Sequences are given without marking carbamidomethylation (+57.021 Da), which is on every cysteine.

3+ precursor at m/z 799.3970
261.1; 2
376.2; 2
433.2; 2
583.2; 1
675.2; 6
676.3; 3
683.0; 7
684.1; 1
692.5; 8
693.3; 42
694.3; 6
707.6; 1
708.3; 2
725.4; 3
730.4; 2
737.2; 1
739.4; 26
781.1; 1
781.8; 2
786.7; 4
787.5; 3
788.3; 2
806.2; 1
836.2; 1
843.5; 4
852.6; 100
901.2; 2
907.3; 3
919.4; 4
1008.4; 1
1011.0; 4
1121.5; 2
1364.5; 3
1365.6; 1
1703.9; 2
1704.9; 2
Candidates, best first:
1. VGM(+15.99)QFEQATLQDLLIPGYN(+0.98)NK: 0.80
2. VGM(+15.99)QFEQATLQDLLIPGYNN(+0.98)K: 0.20
Precursor neutral mass: 2395.169 Da
Fragment matches (best match):
- 261.1: y2
- 376.2: y3
- 675.2: y6-H2O
- 683.0: b12++
- 693.3: y6
- 694.3: y6 isotope
- 730.4: b13-H2O++
- 739.4: b13++
- 786.7: b14-H2O++
- 843.5: b15-H2O++
- 852.6: b15++
- 907.3: b8
- 919.4: y8
- 1008.4: b9
- 1011.0: b18++
- 1121.5: b10
- 1364.5: b12
- 1365.6: b12 isotope
- 1703.9: b15
- 1704.9: b15 isotope

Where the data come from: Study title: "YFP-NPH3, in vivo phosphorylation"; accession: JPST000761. Sample source (organism): Arabidopsis thaliana. Conditions of this sample: genotype: transgenic YFP-NPH3; extract: GFP-Trap immunoprecipitate. Cleaved with trypsin. MS2 spectra: CID, acquired on LTQ Orbitrap. Fragment m/z values are accurate only to about 0.5.